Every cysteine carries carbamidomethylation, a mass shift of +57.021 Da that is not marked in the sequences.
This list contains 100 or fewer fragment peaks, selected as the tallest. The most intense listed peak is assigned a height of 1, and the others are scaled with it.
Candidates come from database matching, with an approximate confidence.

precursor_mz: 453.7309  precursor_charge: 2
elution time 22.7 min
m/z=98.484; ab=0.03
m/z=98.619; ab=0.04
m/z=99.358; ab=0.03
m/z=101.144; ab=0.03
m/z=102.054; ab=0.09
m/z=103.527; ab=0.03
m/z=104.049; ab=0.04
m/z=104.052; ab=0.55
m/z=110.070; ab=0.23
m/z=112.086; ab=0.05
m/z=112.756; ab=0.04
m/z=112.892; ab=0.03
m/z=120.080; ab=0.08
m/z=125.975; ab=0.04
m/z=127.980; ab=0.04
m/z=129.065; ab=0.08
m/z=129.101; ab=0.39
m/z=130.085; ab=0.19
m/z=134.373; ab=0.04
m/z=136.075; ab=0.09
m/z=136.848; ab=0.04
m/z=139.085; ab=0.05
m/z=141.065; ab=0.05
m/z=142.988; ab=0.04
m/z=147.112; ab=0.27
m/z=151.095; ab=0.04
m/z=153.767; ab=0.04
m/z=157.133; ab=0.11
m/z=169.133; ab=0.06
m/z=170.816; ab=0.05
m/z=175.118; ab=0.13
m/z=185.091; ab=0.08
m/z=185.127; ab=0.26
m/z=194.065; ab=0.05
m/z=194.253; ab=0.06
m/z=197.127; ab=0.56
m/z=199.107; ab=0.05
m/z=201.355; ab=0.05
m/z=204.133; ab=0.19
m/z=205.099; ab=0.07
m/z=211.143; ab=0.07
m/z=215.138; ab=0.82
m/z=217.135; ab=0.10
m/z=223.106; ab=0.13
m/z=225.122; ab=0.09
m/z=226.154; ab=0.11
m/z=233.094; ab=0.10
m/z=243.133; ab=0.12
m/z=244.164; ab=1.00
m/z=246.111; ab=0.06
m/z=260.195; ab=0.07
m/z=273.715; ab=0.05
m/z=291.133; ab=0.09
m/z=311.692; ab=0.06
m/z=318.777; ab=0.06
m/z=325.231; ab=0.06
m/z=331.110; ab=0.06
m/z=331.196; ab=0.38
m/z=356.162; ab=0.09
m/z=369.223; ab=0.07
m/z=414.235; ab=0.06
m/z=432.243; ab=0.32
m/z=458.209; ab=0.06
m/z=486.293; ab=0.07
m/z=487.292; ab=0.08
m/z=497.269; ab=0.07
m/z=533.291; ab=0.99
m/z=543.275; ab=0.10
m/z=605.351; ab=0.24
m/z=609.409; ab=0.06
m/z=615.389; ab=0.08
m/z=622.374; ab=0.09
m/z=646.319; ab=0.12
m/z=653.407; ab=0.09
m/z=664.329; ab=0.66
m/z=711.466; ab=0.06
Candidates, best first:
1) ELMTTSPK: 99%
PTMs: none | Elemental formula: C38H67N9O14S | Precursor error: -6.1 ppm | Matched intensity: 59% | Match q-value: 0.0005 | Protein match: Phosphoglucomutase/phosphomannomutase alpha/beta/alpha domain I (Fjoh_0112, A5FNR5) | Position in protein: 29-36 | Protein's organism: Flavobacterium johnsoniae | Measured neutral mass: 905.447 Da
Assigned peaks: 147.112 = y1 | 244.164 = y2 | 331.196 = y3 | 432.243 = y4 | 533.291 = y5 | 664.329 = y6 | 243.133 = b2 | 129.101 = y1-H2O | 130.085 = y1-NH3 | 226.154 = y2-H2O | 414.235 = y4-H2O | 646.319 = y6-H2O | 225.122 = b2-H2O | 356.162 = b3-H2O | 102.054 = a1 | 215.138 = a2 | 185.091 = internal SP | 205.099 = internal MT-CO | 233.094 = internal MT | 104.052 = imm M

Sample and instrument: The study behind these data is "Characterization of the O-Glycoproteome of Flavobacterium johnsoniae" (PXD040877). The analysed material came from Flavobacterium johnsoniae UW101. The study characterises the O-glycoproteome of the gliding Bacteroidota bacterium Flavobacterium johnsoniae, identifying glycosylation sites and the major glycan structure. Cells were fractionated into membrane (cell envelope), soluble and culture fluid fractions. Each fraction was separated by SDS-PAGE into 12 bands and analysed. Peptides were generated by digestion with trypsin. Instrument used: Orbitrap Fusion Lumos.